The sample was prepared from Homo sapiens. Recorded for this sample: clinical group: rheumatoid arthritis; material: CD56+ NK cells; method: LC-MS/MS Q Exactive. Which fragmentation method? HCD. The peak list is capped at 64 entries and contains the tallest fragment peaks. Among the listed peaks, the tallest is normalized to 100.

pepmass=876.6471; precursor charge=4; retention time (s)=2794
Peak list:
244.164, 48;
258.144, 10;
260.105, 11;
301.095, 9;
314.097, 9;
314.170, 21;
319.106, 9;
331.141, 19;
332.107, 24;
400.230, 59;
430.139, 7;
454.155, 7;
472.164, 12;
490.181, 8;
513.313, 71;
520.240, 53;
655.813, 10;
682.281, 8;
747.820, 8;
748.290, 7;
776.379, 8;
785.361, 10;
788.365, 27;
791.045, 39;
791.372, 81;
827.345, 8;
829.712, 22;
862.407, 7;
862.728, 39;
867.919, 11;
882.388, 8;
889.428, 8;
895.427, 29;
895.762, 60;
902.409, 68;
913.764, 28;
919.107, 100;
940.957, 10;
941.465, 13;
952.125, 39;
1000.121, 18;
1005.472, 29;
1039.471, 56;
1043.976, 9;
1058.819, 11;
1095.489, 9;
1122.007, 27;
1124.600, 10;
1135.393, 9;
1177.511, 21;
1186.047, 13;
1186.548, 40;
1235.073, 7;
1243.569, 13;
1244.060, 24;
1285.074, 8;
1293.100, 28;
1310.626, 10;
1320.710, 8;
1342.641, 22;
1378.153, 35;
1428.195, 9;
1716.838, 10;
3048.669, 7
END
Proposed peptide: SDEGTC(cam)VAVVDQRPINYC(cam)ETGLHNC(cam)DIPQR, probability 0.99
Mods: carbamidomethylation on C6, carbamidomethylation on C18 and carbamidomethylation on C25
Elemental formula: C143H227N45O52S3
Precursor error: -2.0 ppm
Backbone bonds with an ion: 15 of 29
From protein: Nidogen-1 (NID1, P14543)
Residues: 745-774
Protein's organism: Homo sapiens
Order not fixed by the main ion series: S1-E3, G4-T5, Q12-R13, P14-E19, T20-L22, C25-D26, P28-R30
Fragment ions:
* 260.105 = int(C(cam)V)
* 301.095 = int(GTC(cam)-H2O)
* 314.097 = b3-H2O
* 314.170 = int(VVD)
* 319.106 = int(GTC(cam))
* 331.141 = int(C(cam)VA)
* 332.107 = b3
* 400.230 = y3
* 472.164 = b5-H2O
* 490.181 = b5
* 513.313 = y4
* 520.240 = y8²⁺
* 655.813 = y11²⁺
* 788.365 = y6
* 791.045 = y19³⁺
* 862.407 = y21³⁺
* 895.427 = y22³⁺
* 895.762 = y22³⁺ M+1
* 902.409 = y7
* 919.107 = y23³⁺
* 952.125 = y24³⁺
* 1005.472 = y25³⁺
* 1039.471 = y8
* 1043.976 = y17²⁺
* 1186.047 = y19²⁺
* 1243.569 = y20²⁺
* 1244.060 = y20²⁺ M+1
* 1293.100 = y21²⁺
* 1310.626 = y11
* 1342.641 = y22²⁺
* 1378.153 = y23²⁺